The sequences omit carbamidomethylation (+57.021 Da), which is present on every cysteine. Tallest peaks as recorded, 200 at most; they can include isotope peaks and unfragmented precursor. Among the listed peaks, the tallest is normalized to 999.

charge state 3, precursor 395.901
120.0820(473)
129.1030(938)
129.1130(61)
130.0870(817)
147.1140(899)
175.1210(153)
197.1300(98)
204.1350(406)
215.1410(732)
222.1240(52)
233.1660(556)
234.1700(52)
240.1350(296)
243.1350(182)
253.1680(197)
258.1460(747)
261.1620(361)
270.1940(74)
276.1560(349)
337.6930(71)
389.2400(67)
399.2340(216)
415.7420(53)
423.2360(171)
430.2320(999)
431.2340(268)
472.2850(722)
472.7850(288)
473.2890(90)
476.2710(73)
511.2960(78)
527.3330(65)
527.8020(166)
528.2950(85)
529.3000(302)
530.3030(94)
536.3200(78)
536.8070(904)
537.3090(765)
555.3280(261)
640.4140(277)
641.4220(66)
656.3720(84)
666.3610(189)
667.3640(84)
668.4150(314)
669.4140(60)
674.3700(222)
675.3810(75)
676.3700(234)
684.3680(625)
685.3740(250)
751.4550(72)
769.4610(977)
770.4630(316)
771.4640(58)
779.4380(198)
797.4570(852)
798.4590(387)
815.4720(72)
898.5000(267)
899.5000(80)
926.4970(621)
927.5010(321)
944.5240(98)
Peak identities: 147.1140 (y1) | 276.1560 (y2) | 389.2400 (y3) | 476.2710 (y4) | 674.3700 (y6) | 337.6930 (y6(2+)) | 415.7420 (y7(2+)) | 472.2850 (y8(2+)) | 536.8070 (y9(2+)) | 243.1350 (b2) | 797.4570 (b7) | 399.2340 (b7(2+)) | 129.1030 (y1-H2O) | 130.0870 (y1-NH3) | 258.1460 (y2-H2O) | 656.3720 (y6-H2O) | 527.8020 (y9-H2O(2+)) | 528.2950 (y9-NH3(2+)) | 779.4380 (b7-H2O) | 511.2960 (b9-H2O(2+)) | 215.1410 (a2) | 769.4610 (a7) | 270.1940 (int(LR)) | 129.1130 (immonium R) | 472.7850 (y8(2+) iso1) | 473.2890 (y8(2+) iso2) | 537.3090 (y9(2+) iso1) | 770.4630 (a7 iso1) | 771.4640 (a7 iso2) | 798.4590 (b7 iso1)
Possible identities:
- IELRPTSIEK (99%)

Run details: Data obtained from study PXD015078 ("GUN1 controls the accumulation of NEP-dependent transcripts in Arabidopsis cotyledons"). This one is from Arabidopsis thaliana. Soluble proteins from ground 6 DAS seedlings in HEPES buffer, short SDS-PAGE, in-gel trypsin digestion; nanoLC on a 40 cm C18 column, 60 min gradient, Q Exactive HF DDA (top 30). Conditions of this sample: strain: Col-0; genotype: wild type; material: seedlings (cotyledons); treatment: lincomycin; time: 6 days after sowing; extract: soluble protein fraction. For digestion, trypsin was used.